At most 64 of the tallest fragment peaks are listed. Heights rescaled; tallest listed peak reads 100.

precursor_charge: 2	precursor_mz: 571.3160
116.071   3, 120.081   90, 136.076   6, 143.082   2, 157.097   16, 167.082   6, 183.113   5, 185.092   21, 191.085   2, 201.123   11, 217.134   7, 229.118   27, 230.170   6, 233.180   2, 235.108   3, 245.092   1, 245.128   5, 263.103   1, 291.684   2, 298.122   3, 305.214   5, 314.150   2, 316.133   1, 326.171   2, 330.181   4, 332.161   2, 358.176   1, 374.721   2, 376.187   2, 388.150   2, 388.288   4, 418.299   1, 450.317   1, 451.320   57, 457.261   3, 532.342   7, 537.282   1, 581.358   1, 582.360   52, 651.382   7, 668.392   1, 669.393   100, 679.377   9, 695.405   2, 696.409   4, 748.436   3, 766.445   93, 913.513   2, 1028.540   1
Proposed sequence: LDFPSMK(tmtpro)
Match confidence: 0.99
Mods: a TMTpro tag on K7
Explained intensity: 89%
Bond coverage: 6 of 6
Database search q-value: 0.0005
Source protein: Lactoylglutathione lyase (Glo1, Q6P7Q4)
Location: 61-67
Measured neutral mass: 1140.617 Da
Order not shown by the fragments: none
What each peak is:
669.393: y(3)
766.445: y(4)
120.081: immonium F
451.320: y(1)
582.360: y(2)
229.118: b(2)
185.092: internal-PS
157.097: internal-PS-CO
201.123: a(2)
651.382: y(3)-H2O
217.134: internal-FP-CO
167.082: internal-PS-H2O
305.214: intact tag
245.128: internal-FP
235.108: internal-DF-CO
298.122: internal-PSM-H2O
457.261: y(5)++
748.436: y(4)-H2O
374.721: y(4)-H2O++
332.161: internal-FPS
913.513: y(5)
376.187: b(3)
314.150: internal-FPS-H2O
316.133: internal-PSM
263.103: internal-DF
1028.540: y(6)
358.176: b(3)-H2O

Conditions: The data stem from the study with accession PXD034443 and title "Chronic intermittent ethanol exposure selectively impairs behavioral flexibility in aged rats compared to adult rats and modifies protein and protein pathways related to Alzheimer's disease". In terms of species, the sample is from Rattus norvegicus. Proteins were digested with trypsin. For these measurements the instrument was Q Exactive HF.